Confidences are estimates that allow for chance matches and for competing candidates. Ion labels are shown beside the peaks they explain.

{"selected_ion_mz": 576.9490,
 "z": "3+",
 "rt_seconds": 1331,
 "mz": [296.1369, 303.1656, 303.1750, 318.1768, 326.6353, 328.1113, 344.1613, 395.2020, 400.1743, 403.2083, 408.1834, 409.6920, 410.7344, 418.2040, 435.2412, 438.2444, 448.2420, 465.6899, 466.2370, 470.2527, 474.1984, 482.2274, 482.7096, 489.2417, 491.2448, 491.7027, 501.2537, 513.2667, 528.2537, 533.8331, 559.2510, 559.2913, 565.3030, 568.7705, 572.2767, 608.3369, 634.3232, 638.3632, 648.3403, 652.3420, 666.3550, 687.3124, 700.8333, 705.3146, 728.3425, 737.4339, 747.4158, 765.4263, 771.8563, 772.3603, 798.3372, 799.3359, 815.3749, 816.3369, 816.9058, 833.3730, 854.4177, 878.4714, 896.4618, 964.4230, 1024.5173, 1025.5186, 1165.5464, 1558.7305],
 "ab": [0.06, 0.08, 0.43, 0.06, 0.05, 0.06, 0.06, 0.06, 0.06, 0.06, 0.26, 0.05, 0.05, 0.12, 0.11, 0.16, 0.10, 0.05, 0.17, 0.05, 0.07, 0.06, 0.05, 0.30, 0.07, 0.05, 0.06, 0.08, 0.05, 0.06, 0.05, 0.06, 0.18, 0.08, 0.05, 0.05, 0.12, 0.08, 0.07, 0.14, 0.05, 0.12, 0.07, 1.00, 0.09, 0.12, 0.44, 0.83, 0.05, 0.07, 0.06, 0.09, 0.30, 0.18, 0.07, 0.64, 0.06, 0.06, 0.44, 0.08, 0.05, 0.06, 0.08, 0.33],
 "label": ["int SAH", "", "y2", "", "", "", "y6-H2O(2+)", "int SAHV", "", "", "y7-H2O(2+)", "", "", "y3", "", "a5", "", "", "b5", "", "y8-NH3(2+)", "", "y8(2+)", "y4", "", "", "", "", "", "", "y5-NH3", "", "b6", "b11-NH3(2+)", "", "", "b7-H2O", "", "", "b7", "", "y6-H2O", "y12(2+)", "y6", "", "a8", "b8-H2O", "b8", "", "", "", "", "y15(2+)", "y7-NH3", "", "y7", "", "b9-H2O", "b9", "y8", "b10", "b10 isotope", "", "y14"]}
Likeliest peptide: VASAHVSLMQESADQR
Reliability: 0.99
Alternative assignments: none
Elemental formula: C70H117N23O26S
Monoisotopic mass: 1727.8261 Da
Explained intensity: 77%
Cleavages seen: 12 of 15
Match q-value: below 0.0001
Protein: Oxalurate catabolism protein HpxZ (CCNA_02697, A0A0H3CB92)
Protein positions: 115-130
Residues the ladder does not order: S3-A4, E11-S12, Q15-R16

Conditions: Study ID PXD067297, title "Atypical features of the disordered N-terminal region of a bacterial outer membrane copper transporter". Source species: Caulobacter vibrioides NA1000. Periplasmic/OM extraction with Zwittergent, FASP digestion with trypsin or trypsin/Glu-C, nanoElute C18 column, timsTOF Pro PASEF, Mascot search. The sample: strain: NA1000; medium: PYE. Digestion was done with trypsin. Spectra were acquired on timsTOF Pro.